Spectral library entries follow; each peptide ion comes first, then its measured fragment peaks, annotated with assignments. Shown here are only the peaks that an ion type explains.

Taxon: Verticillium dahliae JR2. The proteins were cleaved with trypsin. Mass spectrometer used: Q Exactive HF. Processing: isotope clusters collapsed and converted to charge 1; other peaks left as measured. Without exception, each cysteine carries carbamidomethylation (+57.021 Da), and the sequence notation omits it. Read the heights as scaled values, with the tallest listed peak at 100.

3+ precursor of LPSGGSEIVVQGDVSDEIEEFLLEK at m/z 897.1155
186.085 11 int QG
187.107 18 int VS
258.145 12 y2-H2O+
276.154 14 y2+
301.114 26 int QGD
332.107 14 int SDE
389.236 21 y3+
502.322 26 y4+
628.291 57 b7+
741.376 55 b8+
840.447 100 b9+
907.477 38 y7+
939.501 26 b10+
1020.545 14 y8+
1149.599 16 y9+
1239.632 32 b13+
1351.652 79 y11+
Confidence: high

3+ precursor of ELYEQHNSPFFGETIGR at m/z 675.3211
175.119 10 y1+
205.097 4 int FG
215.139 43 a2+
225.123 5 b2-H2O+
232.141 10 y2+
243.134 11 b2+
293.112 7 int YE
345.221 8 y3+
388.185 5 b3-H2O+
446.272 27 y4+
575.317 17 y5+
614.319 5 y6-H2O+
632.337 100 y6+
779.406 69 y7+
926.475 22 y8+
983.419 40 b8-H2O+
1001.425 7 b8+
1023.526 30 y9+
1110.555 8 y10+
1224.609 10 y11+
1227.541 8 b10-H2O+
1228.526 5 b10-NH3+
1361.657 9 y12+
1471.703 7 y13-H2O+
1781.819 11 y15+
Confidence: high

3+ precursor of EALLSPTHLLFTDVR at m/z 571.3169
120.081 6 Imm-F
173.092 18 a2+
173.128 3 int LS-CO
175.119 8 y1+
183.076 9 b2-H2O+
199.180 7 int LL-CO
201.087 22 b2+
201.122 5 int LS
223.155 3 int HL-CO
227.176 4 int LL
239.114 3 int TH
251.151 7 int HL
257.161 3 y2-NH3+
274.188 100 y2+
296.160 7 b3-H2O+
314.170 7 b3+
336.167 6 int PTH
423.197 5 int SPTH
449.252 4 int PTHL
490.265 7 y4+
562.336 4 int PTHLL
637.331 22 y5+
750.416 38 y6+
863.500 29 y7+
1000.558 31 y8+
1101.603 8 y9+
1198.657 24 y10+
1285.691 30 y11+
1398.762 5 y12+
Confidence: high

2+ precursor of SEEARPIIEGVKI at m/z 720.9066
189.087 4 a2+
217.082 6 b2+
243.171 8 y2-NH3+
260.197 43 y2+
416.284 7 y4+
513.264 2 b9++
545.331 3 y5+
573.267 6 b5+
755.401 5 a7+
783.405 7 b7+
896.483 10 b8+
1025.524 16 b9+
1082.551 6 b10+
1095.687 4 y10+
1153.623 48 a11+
1181.617 76 b11+
1440.807 100 precursor+
Confidence: high